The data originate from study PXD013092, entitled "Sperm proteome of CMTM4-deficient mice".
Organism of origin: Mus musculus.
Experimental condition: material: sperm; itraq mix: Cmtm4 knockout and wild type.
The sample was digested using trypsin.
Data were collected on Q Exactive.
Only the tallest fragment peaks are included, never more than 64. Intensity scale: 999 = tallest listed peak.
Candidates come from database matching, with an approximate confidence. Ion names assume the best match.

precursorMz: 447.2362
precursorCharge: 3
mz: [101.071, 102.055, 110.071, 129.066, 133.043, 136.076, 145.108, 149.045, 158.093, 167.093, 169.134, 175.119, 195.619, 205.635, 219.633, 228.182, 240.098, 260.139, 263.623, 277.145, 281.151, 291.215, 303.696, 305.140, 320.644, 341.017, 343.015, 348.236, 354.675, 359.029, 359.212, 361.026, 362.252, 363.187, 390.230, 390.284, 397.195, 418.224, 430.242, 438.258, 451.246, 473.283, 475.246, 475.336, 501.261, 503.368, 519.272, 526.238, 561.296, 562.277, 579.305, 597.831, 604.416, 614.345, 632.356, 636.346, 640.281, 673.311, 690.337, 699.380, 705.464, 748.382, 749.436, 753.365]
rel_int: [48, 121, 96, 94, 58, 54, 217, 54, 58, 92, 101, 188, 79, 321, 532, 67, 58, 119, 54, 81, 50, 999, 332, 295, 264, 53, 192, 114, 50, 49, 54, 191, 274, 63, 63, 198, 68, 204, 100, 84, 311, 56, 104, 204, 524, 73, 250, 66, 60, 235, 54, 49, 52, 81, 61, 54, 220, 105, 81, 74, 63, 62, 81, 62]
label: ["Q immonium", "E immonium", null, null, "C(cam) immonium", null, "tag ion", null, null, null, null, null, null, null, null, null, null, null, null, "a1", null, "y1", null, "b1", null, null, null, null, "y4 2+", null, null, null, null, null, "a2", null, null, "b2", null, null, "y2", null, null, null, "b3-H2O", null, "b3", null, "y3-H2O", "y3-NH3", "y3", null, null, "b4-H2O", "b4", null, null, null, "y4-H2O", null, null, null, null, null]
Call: [iTRAQ4plex]-C[Carbamidomethyl]ITIEQC[Carbamidomethyl]K[iTRAQ4plex] - 0.99
Theoretical neutral mass: 1338.6879 Da
Mass error: -0.9 ppm
Backbone bonds with an ion: 7 of 7
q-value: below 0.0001
Organism: Mus musculus
Order taken from the database: none